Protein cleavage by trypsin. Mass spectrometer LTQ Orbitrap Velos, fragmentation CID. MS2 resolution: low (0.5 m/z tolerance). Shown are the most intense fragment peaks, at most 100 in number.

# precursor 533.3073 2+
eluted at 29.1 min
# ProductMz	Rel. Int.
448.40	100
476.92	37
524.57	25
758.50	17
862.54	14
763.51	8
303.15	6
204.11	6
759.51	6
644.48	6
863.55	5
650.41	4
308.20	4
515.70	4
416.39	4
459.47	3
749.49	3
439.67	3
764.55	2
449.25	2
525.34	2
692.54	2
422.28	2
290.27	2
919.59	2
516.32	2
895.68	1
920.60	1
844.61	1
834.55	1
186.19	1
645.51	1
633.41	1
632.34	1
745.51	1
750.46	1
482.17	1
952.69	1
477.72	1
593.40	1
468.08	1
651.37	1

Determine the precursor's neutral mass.
Take the m/z, subtract 1.00728, multiply what remains by 2, and you get 1064.600 Da.

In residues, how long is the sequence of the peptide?
10 amino acid residues.

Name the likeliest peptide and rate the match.
IGHNDILVGK, probability 99%

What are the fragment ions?
204.11,y2
303.15,y3
308.20,b3
416.39,y4
448.40,y8 2+
476.92,y9 2+
524.57,precursor-H2O 2+
644.48,y6
645.51,y6 13C
650.41,b6
651.37,b6 13C
758.50,y7
759.51,y7 13C
763.51,b7
764.55,b7 13C
862.54,b8
863.55,b8 13C
919.59,b9

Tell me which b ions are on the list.
b3, b6, b7, b8 and b9.

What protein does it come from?
DNA-directed RNA polymerase subunit beta (rpoB, A0A7W8E3P8, Granulicella aggregans), residues 990 to 999 (other genes whose proteins hold it: 1).